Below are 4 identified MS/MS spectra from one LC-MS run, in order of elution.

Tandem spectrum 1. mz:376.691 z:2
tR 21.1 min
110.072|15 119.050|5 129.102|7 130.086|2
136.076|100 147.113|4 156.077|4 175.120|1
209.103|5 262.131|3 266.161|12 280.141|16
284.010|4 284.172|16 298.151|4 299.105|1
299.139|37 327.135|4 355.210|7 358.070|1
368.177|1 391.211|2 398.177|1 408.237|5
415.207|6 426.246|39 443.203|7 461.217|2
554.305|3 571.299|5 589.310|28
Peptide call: YYAAHK
Assignment confidence: very strong, 99%
Modified residues: none
Explained intensity: 88%
Ion assignments:
mz,ion
136.076,imm(Y)
426.246,y4
299.139,a2
589.310,y5
280.141,int AAH
284.172,y2
110.072,imm(H)
266.161,y2-H2O
129.102,y1-H2O
443.203,int YAAH
355.210,y3
408.237,y4-H2O
209.103,int AH
327.135,b2
147.113,y1
130.086,y1-NH3
368.177,parent-NH3++
398.177,b3

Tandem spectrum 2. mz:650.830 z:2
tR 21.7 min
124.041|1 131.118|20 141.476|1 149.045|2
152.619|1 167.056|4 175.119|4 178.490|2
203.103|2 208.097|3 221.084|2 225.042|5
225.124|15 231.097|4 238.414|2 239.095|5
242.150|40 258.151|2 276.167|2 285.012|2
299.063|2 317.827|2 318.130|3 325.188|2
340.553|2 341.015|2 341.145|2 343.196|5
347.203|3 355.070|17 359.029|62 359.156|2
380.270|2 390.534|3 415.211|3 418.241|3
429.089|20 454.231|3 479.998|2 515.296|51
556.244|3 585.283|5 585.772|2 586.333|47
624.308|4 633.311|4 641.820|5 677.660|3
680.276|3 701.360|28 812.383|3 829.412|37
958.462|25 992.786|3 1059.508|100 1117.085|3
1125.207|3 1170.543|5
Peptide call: LQTEQDAPAATR
Assignment confidence: very strong, 99%
Modified residues: none
Explained intensity: 67%
Ion assignments:
mz,ion
1059.508,y10
515.296,y5
586.333,y6
242.150,b2
829.412,y8
701.360,y7
958.462,y9
225.124,b2-NH3
343.196,b3
1170.543,y11-NH3
585.283,y11-H2O++
641.820,parent-H2O++
175.119,y1
231.097,int TE
454.231,b4-H2O
812.383,y8-NH3
415.211,y8++
347.203,y3
418.241,y4
585.772,y11-NH3++
359.156,int QTE
203.103,int TE-CO
341.145,int QTE-H2O
276.167,y2
325.188,b3-H2O

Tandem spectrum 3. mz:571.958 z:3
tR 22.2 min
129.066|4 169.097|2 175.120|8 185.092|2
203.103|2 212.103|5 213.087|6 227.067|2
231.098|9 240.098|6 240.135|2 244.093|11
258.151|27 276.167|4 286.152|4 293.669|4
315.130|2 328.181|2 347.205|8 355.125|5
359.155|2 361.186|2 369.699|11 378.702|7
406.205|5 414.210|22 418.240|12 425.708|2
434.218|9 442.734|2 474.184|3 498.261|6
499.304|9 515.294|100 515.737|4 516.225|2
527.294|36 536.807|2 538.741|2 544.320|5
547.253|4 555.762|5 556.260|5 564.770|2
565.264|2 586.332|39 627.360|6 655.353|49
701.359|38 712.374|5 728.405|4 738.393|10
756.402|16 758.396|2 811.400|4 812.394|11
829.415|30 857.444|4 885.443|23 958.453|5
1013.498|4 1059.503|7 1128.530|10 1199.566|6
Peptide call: REQLQTEQDAPAATR
Assignment confidence: very strong, 99%
Modified residues: none
Explained intensity: 89%
Ion assignments:
mz,ion
515.294,y5
655.353,b5
586.332,y6
701.359,y7
527.294,b4
829.415,y8
258.151,y5++
885.443,b7
414.210,b3
756.402,b6
418.240,y4
369.699,b6-H2O++
812.394,y8-NH3
244.093,int QD
738.393,b6-H2O
1128.530,b9
434.218,b7-H2O++
231.098,int TE
175.120,y1
347.205,y3
378.702,b6++
1059.503,y10
627.360,a5
213.087,int TE-H2O
1199.566,b10
958.453,y9
556.260,b9-NH3++
406.205,y8-H2O++
555.762,b9-H2O++
728.405,a6
276.167,y2
811.400,y8-H2O
857.444,a7
293.669,y6++
1013.498,b8
286.152,b2
474.184,int TEQD
359.155,int QTE
203.103,int TE-CO
240.135,int APA
169.097,int AP
564.770,b9++
328.181,b5++
315.130,int QDA

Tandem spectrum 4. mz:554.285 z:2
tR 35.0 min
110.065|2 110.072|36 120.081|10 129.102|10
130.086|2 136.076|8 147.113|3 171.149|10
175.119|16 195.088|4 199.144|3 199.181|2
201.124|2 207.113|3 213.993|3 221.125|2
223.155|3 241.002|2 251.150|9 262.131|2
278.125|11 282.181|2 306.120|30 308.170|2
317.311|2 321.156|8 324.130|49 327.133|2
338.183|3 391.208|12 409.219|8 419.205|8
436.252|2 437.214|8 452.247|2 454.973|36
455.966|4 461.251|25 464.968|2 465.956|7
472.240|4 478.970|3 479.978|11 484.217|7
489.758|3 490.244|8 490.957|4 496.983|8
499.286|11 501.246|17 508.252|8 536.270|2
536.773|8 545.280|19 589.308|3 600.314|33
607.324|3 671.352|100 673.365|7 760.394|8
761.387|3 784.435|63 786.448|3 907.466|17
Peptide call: EGHLAVYYR
Assignment confidence: very strong, 99%
Modified residues: none
Explained intensity: 68%
Ion assignments:
mz,ion
671.352,y5
784.435,y6
324.130,b3
110.072,imm(H)
600.314,y4
306.120,b3-H2O
461.251,y7++
545.280,parent-H2O++
501.246,y3
175.119,y1
251.150,int HL
490.244,b5-H2O
321.156,y2-NH3
136.076,imm(Y)
419.205,b4-H2O
437.214,b4
409.219,a4
508.252,b5
484.217,y3-NH3
195.088,int GH
223.155,int HL-CO
338.183,y2
589.308,b6-H2O
489.758,y8++
607.324,b6
308.170,int GHL
327.133,int YY

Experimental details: The sample derives from Homo sapiens. Peptides were fragmented with HCD.